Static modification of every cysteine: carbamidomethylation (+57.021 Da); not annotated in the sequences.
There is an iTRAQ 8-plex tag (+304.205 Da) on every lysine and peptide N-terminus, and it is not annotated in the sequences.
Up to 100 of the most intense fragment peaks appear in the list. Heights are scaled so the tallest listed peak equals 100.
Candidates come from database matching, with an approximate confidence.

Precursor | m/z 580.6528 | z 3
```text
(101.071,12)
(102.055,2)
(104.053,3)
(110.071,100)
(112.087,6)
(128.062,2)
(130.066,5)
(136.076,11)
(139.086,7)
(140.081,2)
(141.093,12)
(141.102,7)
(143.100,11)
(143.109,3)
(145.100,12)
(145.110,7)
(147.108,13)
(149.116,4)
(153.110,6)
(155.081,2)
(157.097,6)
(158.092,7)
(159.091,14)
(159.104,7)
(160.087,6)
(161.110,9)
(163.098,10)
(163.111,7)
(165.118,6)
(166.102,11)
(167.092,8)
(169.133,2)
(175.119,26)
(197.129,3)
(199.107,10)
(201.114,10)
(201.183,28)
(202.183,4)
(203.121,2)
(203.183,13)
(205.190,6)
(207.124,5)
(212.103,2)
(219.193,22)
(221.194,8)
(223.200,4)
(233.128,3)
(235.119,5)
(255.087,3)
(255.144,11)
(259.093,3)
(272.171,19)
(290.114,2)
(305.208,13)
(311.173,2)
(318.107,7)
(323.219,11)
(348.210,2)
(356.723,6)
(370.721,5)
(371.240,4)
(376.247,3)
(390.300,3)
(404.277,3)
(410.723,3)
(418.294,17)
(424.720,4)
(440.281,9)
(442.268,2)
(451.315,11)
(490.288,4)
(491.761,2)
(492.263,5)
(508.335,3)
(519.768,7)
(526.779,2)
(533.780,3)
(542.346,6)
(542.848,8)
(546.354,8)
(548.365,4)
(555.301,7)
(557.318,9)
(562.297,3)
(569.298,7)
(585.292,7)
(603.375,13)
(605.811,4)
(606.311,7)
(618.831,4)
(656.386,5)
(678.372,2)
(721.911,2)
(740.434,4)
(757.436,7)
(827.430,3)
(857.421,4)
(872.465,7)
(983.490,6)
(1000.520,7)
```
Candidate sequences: {"LQGHQDTVWVPR": 0.99}
Modified residues: only the fixed ones | Formula: C71[13C]7H122N23[15N]O21 | Calculated monoisotopic mass: 1738.9422 Da | Matched intensity: 40% | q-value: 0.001 | Precursor neutral mass: 1738.937 Da | Residues the ladder does not order: none
Labelled peaks: imm. Q 101.071, imm. H 110.071, imm. R-NH3 112.087, y1-NH3 158.092, imm. W 159.091, y1 175.119, y2-NH3 255.144, y2 272.171, b4++ 370.721, y3 371.240, a1 390.300, b1 418.294, y8-H2O++ 491.761, b6++ 492.263, b7-H2O++ 533.780, b2 546.354, y4 557.318, y9++ 569.298, b3 603.375, y5 656.386, b4 740.434, y6 757.436, y7 872.465, y8-NH3 983.490, y8 1000.520

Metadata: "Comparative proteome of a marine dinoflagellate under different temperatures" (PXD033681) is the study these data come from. The sample analysed here came from Prorocentrum donghaiense. Sample details: material: cells; medium: K medium in filtered seawater (30 psu); itraq mix: 19, 22, 25 and 28 °C, two biological replicates each. Protein digestion was performed with trypsin. Measured on Q Exactive (HCD).